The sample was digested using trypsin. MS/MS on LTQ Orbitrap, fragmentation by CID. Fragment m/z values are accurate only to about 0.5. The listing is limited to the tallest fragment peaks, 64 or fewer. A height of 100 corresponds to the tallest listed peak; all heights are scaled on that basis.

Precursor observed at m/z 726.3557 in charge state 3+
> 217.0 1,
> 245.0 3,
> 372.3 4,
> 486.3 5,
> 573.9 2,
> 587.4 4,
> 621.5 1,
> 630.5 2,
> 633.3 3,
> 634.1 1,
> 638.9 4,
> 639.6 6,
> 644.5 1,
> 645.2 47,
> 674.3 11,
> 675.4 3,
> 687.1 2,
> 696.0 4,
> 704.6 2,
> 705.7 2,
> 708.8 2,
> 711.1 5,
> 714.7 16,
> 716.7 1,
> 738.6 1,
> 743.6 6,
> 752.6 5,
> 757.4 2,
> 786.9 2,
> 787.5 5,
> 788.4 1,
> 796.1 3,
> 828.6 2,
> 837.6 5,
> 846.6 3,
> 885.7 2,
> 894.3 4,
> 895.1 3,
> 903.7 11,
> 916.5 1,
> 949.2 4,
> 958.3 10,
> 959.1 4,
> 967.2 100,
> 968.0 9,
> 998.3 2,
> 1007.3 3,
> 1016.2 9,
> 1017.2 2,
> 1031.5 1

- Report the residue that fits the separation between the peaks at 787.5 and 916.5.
  The interval measures 129.0 and matches glutamate (E), residue mass 129.0.

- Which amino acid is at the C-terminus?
  Lysine, symbol K.

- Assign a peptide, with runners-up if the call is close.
  LMPEKGTPEYDELSTNPQK - firm

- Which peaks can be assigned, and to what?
  b2 (245.0), y3 (372.3), y4 (486.3), b10^2+ (573.9), y5 (587.4), y17^3+ (645.2), y6 (674.3), y6 isotope (675.4), b12^2+ (696.0), y12^2+ (711.1), b7 (757.4), b14-18^2+ (786.9), y7 (787.5), y7 isotope (788.4), b14^2+ (796.1), b15^2+ (846.6), b16^2+ (903.7), y8 (916.5), y17-18^2+ (958.3), y17^2+ (967.2), b18^2+ (1016.2), y9 (1031.5)

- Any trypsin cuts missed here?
  1 left uncut: after K5.

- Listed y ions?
  y3, y4, y5, y6, y7, y8, y9, y12 and y17.